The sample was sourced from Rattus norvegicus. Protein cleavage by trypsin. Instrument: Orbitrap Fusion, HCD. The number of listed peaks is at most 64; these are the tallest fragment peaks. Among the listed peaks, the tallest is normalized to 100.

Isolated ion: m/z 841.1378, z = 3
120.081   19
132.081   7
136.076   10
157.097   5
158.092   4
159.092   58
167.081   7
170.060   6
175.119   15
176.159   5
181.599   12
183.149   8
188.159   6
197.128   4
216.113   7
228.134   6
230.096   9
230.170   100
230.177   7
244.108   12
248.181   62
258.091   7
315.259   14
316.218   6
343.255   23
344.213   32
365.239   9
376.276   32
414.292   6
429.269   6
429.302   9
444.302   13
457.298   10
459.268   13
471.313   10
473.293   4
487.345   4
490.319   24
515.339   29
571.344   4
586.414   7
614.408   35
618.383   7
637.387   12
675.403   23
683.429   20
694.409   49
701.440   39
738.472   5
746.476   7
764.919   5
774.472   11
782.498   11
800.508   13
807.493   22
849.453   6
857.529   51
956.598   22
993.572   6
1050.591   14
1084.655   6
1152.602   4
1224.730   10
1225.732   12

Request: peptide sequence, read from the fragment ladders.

With m/z 841.1378 and charge 3+, the precursor has a neutral mass of 2520.392 Da.

From the C-terminus, the y series, with water plus one proton (19.018) as its origin:
y1 376.276: +357.258 = K(+229.16)
y2 490.319: +114.043 = N
y3 637.387: +147.068 = F
y4 694.409: +57.022 = G
y5 807.493: +113.084 = L/I
y6 993.572: +186.079 = W
y7 1050.591: +57.019 = G
From the end of the y ladder to the whole peptide (MH+): 1470.81 = a gap, left open

b series read N-terminus first; origin at a proton (1.007):
b1 343.255: +342.248 = L/I with the terminal +229.16
b2 444.302: +101.047 = T
b3 515.339: +71.037 = A
b4 614.408: +99.069 = V
b5 701.440: +87.032 = S
b6 800.508: +99.068 = V
b7 857.529: +57.021 = G
b8 956.598: +99.069 = V
b9 1084.655: +128.057 = Q

Given the precursor mass, the b ion at 1084.655 and the y ion at 1050.591 break bonds that are 387.16 apart: a gap, left open

Reading, N- to C-terminus: [TMT6plex]-LTAVSVGVQ{387.16}GWLGFNK[TMT6plex] (unresolved stretches are given as masses). Any L could be I.

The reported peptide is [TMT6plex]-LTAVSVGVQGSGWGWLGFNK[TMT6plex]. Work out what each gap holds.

GSGW weighs 387.154, for the gap of 387.16.
Peptide mass: 2520.389 Da (calculated).

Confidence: firm
Annotation:
mz,ion
376.276,y1
490.319,y2
637.387,y3
694.409,y4
807.493,y5
993.572,y6
1050.591,y7
343.255,b1
444.302,b2
515.339,b3
614.408,b4
701.440,b5
800.508,b6
857.529,b7
956.598,b8
1084.655,b9
473.293,y2-NH3
683.429,b5-H2O
782.498,b6-H2O
315.259,a1
487.345,a3
586.414,a4
157.097,int VG
216.113,int GW-CO
228.134,int VQ
244.108,int GW
120.081,imm. F
159.092,imm. W
230.170,intact tag